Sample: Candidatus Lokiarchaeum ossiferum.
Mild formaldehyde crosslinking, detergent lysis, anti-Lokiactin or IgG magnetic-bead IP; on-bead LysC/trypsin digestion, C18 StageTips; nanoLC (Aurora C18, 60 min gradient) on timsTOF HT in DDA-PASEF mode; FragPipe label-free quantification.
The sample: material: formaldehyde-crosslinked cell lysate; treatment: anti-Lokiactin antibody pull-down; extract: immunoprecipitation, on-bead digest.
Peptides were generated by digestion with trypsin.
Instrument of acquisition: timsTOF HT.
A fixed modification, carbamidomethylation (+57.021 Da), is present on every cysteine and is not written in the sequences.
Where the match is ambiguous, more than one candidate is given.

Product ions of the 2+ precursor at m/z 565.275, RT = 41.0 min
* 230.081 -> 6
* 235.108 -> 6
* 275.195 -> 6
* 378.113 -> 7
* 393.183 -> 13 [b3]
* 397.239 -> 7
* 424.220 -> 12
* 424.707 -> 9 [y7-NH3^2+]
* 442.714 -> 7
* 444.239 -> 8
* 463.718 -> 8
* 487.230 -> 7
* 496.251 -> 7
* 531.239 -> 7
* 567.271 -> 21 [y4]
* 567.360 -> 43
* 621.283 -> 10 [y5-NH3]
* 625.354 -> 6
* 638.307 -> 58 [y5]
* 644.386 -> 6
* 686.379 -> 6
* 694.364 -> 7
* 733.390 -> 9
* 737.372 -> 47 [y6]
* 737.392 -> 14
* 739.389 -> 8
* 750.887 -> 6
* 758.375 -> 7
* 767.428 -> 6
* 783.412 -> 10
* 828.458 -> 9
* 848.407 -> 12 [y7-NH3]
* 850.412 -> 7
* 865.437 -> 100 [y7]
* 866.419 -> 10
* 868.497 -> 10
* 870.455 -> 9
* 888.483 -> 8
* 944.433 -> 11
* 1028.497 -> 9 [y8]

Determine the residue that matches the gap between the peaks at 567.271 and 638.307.
Delta = 71.036; match: alanine (A) (residue mass 71.037).

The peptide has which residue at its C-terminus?
The residue is arginine (R).

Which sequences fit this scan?
TYQVANMFR [firm]

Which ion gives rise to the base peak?
The ion observed at m/z 865.437 is y7. It represents the last 7 residues (QVANMFR), charge 1+.

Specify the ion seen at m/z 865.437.
The peak at m/z 865.437 belongs to y7, i.e. the last 7 residues (QVANMFR), charge 1+.

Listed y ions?
y4, y5, y6, y7 and y8.

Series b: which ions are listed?
b3.